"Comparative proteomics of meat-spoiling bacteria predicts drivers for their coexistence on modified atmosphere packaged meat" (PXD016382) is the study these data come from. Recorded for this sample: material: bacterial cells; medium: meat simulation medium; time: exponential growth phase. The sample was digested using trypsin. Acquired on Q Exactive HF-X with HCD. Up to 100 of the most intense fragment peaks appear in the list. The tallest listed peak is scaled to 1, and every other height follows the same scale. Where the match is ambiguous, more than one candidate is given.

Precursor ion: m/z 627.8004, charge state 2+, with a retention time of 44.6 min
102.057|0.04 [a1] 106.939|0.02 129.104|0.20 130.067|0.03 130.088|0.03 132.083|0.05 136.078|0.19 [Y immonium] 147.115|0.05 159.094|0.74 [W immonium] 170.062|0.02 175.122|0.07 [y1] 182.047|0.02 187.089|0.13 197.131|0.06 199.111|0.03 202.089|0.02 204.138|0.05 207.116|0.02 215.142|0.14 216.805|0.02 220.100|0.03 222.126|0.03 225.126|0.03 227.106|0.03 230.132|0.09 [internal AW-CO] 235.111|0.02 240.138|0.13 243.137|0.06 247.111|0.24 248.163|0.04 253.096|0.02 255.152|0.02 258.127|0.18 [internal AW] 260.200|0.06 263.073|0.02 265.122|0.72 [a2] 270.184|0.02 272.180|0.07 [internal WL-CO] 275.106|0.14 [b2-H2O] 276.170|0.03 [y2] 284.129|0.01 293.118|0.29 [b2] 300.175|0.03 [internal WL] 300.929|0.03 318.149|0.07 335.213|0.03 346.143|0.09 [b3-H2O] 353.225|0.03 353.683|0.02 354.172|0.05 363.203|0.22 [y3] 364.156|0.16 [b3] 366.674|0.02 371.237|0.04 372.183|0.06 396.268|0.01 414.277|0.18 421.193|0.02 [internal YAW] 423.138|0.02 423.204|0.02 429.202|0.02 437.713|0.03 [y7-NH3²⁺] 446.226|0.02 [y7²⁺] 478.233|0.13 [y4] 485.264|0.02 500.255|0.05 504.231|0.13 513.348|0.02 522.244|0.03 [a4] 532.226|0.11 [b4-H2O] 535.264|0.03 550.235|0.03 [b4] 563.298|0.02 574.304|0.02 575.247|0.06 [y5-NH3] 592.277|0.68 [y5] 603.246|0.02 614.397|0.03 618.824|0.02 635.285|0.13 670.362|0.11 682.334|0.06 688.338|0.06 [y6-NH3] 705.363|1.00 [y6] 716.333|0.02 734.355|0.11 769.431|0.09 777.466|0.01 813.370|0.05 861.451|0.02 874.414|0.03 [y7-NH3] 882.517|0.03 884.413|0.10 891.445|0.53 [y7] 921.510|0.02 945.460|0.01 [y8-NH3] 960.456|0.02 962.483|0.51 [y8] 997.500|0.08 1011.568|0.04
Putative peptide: EYAWLNDSTR
Chance of being right: 99%
Molecular formula: C55H79N15O19; Monoisotopic mass: 1253.5677 Da; Bonds covered: 8 of 9; Protein: Demethylmenaquinone methyltransferase (menG, A0A1D2JWW0); Residues: 193-202; Neutral mass: 1253.586 Da; Order not shown by the fragments: E1-Y2
Probable second peptide in the scan: SFREDVPEGSYTVPLGK, 3+, precursor 627.66. Ions: y1 147.115, y2 204.138, b2 235.111, y4 414.277, y5 513.348, y6 614.397, b5 635.285, b6 734.355, y7 777.466, b8 960.456